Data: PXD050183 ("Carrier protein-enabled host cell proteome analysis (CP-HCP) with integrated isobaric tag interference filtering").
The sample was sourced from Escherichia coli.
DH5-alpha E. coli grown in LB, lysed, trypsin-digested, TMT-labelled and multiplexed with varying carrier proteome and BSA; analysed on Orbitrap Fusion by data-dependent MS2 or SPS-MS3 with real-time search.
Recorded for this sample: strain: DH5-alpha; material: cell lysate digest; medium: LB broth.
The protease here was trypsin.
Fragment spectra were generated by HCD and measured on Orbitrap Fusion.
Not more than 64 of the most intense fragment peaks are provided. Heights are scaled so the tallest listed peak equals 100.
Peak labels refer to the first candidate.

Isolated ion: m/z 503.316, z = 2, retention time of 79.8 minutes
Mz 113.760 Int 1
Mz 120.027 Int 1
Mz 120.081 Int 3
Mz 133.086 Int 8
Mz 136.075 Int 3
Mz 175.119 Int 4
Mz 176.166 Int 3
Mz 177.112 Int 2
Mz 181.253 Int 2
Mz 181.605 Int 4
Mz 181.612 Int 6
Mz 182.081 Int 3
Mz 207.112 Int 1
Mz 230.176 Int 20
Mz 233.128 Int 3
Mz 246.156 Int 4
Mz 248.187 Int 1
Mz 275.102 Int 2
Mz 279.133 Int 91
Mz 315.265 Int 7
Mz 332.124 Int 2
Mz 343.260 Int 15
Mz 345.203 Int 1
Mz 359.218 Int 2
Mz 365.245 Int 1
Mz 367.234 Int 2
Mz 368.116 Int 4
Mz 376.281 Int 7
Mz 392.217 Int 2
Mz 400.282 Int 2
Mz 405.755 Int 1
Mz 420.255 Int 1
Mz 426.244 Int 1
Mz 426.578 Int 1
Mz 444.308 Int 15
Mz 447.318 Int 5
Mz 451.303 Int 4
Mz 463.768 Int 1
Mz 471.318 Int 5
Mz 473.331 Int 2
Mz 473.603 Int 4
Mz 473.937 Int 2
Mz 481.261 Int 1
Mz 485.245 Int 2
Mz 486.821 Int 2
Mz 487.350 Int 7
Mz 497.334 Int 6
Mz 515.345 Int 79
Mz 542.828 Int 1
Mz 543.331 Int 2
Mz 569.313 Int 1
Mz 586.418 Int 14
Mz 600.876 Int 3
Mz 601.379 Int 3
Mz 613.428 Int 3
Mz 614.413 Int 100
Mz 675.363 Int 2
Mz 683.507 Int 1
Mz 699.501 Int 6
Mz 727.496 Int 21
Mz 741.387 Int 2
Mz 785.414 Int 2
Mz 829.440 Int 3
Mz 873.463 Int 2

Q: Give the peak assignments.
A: y1 +Y (182.081), y2 +P (279.133), y3 +I (392.217), b1 +[TMT6plex]-I (343.260), b2 +T (444.308), b3 +A (515.345), b4 +V (614.413), b5 +I (727.496), b3-H2O (497.334), a1 (315.265), a3 (487.350), a4 (586.418), a5 (699.501), immonium Y (136.075)

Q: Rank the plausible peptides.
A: [TMT6plex]-ITAVIPY
Conf.: highly likely, 95%

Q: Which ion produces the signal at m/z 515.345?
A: The m/z 515.345 peak is b3, meaning the first 3 residues (ITA), charge 1+.

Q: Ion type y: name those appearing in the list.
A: y1, y2 and y3.

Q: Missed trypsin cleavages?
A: Count: 0.

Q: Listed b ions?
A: b1, b2, b3, b4 and b5.